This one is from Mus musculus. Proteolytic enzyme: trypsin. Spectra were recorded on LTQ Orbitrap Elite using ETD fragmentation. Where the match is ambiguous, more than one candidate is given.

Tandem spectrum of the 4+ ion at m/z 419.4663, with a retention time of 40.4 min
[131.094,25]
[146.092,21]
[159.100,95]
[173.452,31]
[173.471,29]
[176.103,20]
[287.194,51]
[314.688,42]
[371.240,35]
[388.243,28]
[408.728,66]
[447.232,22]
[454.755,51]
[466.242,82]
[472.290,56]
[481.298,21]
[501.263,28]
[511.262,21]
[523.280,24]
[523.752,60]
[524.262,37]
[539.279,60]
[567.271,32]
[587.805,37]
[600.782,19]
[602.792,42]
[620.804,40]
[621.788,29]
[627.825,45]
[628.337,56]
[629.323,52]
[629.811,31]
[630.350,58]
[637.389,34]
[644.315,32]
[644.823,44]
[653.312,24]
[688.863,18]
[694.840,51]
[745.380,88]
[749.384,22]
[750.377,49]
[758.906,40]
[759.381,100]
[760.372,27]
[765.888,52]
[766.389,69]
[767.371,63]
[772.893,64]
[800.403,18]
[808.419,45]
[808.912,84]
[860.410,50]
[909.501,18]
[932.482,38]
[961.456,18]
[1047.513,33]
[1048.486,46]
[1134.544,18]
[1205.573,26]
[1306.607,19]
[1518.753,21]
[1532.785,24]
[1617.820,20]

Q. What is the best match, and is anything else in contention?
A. AGKPTASDDTSKPFPR, secure

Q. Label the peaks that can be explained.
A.
c2	146.092
z1	159.100
z5++	314.688
c4	371.240
z7++	408.728
z8++	466.242
c5	472.290
z9++	523.752
z10++	567.271
z11++	602.792
c7	630.350
z12++	653.312
c8	745.380
c15++	759.381
z14++	765.888
z14++ M+1	766.389
c9	860.410
z8+H	932.482
c10	961.456
z9+H	1047.513
c11	1048.486
z10+H	1134.544
z11+H	1205.573

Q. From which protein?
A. Tyrosine-protein kinase ABL2 (Abl2, Q4JIM5), residues 767 to 782.

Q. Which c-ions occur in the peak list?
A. c2, c4, c5, c7, c8, c9, c10, c11 and c15.

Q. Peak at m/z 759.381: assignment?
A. The peak at m/z 759.381 is c15++: the first 15 residues (AGKPTASDDTSKPFP), charge 2+.

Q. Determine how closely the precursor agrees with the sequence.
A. The theoretical m/z is 419.4666, which gives an error of -0.7 ppm.